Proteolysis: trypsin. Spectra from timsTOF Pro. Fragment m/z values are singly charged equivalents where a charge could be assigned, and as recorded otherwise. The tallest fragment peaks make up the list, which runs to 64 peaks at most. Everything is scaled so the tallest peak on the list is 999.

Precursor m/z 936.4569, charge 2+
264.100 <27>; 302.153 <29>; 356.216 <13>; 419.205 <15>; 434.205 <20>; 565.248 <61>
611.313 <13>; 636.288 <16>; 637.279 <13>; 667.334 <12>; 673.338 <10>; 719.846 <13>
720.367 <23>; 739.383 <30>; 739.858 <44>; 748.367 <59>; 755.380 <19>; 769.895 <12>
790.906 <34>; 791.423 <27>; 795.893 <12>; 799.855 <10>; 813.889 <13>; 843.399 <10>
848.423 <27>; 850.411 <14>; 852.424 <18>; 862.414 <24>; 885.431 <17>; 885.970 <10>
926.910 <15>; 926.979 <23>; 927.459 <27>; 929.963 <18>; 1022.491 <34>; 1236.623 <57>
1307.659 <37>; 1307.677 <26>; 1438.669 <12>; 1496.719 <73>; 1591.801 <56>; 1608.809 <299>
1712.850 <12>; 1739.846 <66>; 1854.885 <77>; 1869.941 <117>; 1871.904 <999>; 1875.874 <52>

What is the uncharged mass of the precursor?
The expression (m/z − 1.00728) × 2 evaluates to 1870.899 Da.

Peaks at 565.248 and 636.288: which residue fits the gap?
That is a gap of 71.040, so it matches alanine (A) (residue mass 71.037).

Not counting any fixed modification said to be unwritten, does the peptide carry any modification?
Yes, it carries hydroxyisobutyrylation on K11.

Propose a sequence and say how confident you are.
1) QVHPDTGISSK(hib)AMGIMN (0.90)

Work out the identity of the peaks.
{"264.10": "y2", "434.21": "y4", "565.25": "y5", "636.29": "y6", "850.41": "y7", "848.42": "b8", "1022.49": "b10", "1236.62": "b11", "1307.66": "b12", "719.85": "b13 2+", "748.37": "b14 2+", "1608.81": "b15", "1739.85": "b16", "813.89": "y15-H2O 2+", "739.86": "b14-NH3 2+", "1591.80": "b15-NH3", "795.89": "b15-H2O 2+", "927.46": "precursor-H2O 2+", "1871.90": "precursor", "302.15": "MGI internal"}

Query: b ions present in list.
b8, b10, b11, b12, b13, b14, b15 and b16.